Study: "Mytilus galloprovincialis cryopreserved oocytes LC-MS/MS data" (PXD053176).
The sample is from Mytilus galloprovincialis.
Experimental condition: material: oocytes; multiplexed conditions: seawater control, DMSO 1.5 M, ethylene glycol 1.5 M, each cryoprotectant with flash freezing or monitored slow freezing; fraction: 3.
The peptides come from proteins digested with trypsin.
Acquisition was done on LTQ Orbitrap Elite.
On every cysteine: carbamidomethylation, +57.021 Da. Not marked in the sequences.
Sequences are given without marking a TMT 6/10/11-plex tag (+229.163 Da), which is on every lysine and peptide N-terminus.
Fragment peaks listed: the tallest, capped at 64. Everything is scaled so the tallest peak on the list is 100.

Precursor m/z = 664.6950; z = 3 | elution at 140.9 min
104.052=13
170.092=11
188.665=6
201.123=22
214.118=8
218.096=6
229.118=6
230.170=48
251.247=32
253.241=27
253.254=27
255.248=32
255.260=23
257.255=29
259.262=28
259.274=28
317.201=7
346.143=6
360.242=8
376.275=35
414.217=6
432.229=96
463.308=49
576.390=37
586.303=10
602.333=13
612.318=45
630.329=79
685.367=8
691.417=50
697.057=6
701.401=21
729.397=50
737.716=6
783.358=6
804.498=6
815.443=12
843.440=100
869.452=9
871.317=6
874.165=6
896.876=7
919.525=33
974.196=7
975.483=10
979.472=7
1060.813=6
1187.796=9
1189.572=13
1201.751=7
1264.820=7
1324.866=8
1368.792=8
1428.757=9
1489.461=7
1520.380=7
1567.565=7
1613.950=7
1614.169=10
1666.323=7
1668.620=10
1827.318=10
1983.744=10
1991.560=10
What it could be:
1) SDPTVNMVDIDLSK - 99%
Molecular formula: C80[13C]8H148N18[15N]2O29S | Theoretical neutral mass: 1991.0651 Da | Intensity explained: 60% | Bond coverage: 11 of 13 | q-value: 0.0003 | Residues whose order the peaks leave open: P3-T4, M7-V8
Fragment annotation: 376.275 y1 +K, 463.308 y2 +S, 576.390 y3 +L, 691.417 y4 +D, 804.498 y5 +I, 919.525 y6 +D, 317.201 b1 +S, 432.229 b2 +D, 630.329 b4 +PT, 729.397 b5 +V, 843.440 b6 +N, 414.217 b2-H2O, 612.318 b4-H2O, 602.333 a4, 701.401 a5, 815.443 a6, 201.123 int. TV, 214.118 int. VN, 229.118 int. DI, 346.143 int. MVD, 104.052 immonium M, 230.170 tag ion